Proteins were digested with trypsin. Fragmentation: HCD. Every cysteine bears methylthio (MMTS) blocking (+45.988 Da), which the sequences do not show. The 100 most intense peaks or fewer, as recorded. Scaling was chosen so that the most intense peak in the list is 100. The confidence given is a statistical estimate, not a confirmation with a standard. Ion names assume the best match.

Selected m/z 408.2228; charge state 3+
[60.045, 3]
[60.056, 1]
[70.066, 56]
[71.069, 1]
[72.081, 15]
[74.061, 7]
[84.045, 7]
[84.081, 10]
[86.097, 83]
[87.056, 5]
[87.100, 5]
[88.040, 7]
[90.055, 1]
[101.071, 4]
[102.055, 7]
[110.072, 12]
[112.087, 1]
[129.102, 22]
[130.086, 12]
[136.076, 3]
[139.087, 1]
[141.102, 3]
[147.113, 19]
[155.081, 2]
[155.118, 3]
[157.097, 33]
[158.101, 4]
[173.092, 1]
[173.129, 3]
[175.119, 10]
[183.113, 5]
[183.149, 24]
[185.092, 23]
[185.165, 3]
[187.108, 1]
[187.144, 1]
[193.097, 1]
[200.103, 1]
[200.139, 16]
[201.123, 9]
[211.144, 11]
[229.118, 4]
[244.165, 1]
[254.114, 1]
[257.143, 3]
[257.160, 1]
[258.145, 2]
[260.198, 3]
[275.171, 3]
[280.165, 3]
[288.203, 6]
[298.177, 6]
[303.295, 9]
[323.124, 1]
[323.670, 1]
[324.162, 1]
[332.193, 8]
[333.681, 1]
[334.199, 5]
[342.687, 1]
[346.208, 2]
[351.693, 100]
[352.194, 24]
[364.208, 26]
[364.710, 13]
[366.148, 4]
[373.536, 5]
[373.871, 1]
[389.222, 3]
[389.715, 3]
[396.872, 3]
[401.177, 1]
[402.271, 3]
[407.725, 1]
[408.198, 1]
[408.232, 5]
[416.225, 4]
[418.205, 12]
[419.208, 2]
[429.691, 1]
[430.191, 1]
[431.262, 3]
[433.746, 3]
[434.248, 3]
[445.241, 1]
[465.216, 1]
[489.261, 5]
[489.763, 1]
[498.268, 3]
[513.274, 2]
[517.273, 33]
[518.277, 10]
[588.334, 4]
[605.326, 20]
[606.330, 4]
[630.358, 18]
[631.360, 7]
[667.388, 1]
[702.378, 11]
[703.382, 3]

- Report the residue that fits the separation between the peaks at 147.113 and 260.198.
  The residue mass of leucine or isoleucine (L/I) is 113.084, which matches the gap of 113.085.

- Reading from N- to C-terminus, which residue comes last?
  Lysine (K).

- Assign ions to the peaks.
  y_1 (147.113), y_1 2+ (74.061), y_2 (260.198), y_4 (402.271), y_6 (667.388), y_6 2+ (334.199), y_8 2+ (433.746), y_9 2+ (498.268), y_1-H2O (129.102), y_1-NH3 (130.086), y_7-NH3 2+ (389.715), y_9-H2O 2+ (489.261), a_1 (87.056), a_2 (200.139), int(HQAA) (408.198), imm E-H2O (84.045), imm K-NH3 (84.081), imm L/I (86.097), imm Q (101.071), imm E (102.055), imm H (110.072), imm L/I isotope (87.100), y_8 2+ isotope (434.248), y_9-H2O 2+ isotope (489.763)

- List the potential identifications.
  - NLEAQHQAAIK, 99%